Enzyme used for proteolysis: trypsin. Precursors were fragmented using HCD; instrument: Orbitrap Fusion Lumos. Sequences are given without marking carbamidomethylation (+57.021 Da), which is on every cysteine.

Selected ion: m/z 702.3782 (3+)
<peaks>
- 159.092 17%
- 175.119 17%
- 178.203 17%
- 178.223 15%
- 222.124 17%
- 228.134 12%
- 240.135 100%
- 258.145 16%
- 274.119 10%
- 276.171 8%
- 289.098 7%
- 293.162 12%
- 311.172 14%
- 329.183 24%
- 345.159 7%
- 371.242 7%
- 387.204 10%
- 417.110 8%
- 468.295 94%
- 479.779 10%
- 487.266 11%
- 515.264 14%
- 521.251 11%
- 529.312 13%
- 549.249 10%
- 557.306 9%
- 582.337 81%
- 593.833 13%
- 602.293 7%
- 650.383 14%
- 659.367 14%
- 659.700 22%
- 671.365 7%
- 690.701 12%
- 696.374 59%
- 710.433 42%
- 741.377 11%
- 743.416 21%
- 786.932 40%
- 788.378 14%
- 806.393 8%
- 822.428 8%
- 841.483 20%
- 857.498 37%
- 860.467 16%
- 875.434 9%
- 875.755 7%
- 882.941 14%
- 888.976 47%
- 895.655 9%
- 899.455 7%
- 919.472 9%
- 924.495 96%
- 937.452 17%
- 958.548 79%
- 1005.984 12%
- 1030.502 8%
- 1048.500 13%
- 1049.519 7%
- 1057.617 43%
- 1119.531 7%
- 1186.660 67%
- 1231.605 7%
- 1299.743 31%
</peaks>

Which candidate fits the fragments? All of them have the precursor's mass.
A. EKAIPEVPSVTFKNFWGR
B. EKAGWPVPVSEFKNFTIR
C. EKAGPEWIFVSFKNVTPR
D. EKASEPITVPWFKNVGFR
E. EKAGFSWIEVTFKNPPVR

Pick E, EKAGFSWIEVTFKNPPVR. Matched fragment ions of the b and y series: 5 for A, 6 for B, 6 for C, 5 for D and 22 for E.

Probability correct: 99%
Fragment ions: 240.135 (b(2)-H2O), 924.495 (y(16)++), 468.295 (y(4)), 582.337 (y(5)), 958.548 (y(8)), 1186.660 (y(10)), 696.374 (precursor-H2O+++), 888.976 (y(15)++), 1057.617 (y(9)), 710.433 (y(6)), 786.932 (y(13)++), 857.498 (y(7)), 1299.743 (y(11)), 329.183 (b(3)), 659.700 (y(17)+++ M+1), 743.416 (y(12)++), 175.119 (y(1)), 159.092 (immonium W), 258.145 (b(2)), 860.467 (y(14)++), 515.264 (b(5)-H2O), 659.367 (y(17)+++), 650.383 (y(11)++), 311.172 (b(3)-H2O), 788.378 (b(7)-H2O), 529.312 (y(9)++), 593.833 (y(10)++), 487.266 (FKNP internal), 479.779 (y(8)++), 274.119 (SW internal), 387.204 (SWI internal), 919.472 (b(8)), 1030.502 (b(9)-H2O), 276.171 (FK internal), 1231.605 (b(11)-NH3), 602.293 (b(6)-H2O), 371.242 (y(3))